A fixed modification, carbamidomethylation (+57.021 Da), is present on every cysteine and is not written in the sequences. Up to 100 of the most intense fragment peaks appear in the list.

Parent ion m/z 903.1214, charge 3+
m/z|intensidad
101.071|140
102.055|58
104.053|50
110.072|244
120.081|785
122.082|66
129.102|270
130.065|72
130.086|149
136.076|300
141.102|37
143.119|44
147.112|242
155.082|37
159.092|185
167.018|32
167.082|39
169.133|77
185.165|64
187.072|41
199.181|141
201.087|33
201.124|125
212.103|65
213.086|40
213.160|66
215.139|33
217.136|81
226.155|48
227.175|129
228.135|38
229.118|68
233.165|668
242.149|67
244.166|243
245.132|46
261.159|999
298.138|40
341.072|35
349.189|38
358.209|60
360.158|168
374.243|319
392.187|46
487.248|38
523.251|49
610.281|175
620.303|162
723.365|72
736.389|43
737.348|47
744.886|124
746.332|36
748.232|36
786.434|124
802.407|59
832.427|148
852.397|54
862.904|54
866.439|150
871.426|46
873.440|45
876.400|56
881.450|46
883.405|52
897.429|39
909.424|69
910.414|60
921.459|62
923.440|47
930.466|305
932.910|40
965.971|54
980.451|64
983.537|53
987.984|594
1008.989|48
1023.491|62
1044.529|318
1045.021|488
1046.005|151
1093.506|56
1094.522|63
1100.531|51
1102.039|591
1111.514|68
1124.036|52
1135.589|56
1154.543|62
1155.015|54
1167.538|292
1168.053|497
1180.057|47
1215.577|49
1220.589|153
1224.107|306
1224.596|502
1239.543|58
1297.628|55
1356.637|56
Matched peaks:
y1	147.112
y5	523.251
y6	610.281
y7	723.365
y8	852.397
y14(2+)	744.886
y15(2+)	802.407
y16(2+)	866.439
y18(2+)	987.984
y19(2+)	1044.529
y20(2+)	1102.039
y21(2+)	1167.538
y22(2+)	1224.107
y23(2+)	1297.628
b2	261.159
b3	374.243
b5	620.303
y1-H2O	129.102
y1-NH3	130.086
y3-NH3	392.187
y14-NH3(2+)	736.389
y20-NH3(2+)	1093.506
y22-NH3(2+)	1215.577
a2	233.165
parent-NH3(3+)	897.429
internal IS	201.124
internal N(deam)P	213.086
internal LM-CO	217.136
internal LN	228.135
internal DL	229.118
internal LM	245.132
internal LMD	360.158
immonium Q	101.071
immonium E	102.055
immonium M	104.053
immonium F	120.081
Best hit: IFLMDLNEQN(deam)PRAQALEISGGFDK (confidence 70%); IFLMDLN(deam)EQNPRAQALEISGGFDK (confidence 15%); IFLMDLNEQNPRAQ(deam)ALEISGGFDK (confidence 10%)
Protein match: Serum paraoxonase/lactonase 3 (PON3, Q15166) | Organism: Homo sapiens

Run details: Origin (species): Homo sapiens. Experimental condition: method: Q Exactive, LC-MS/MS. The peptides result from digestion with trypsin. The spectra were recorded with HCD fragmentation.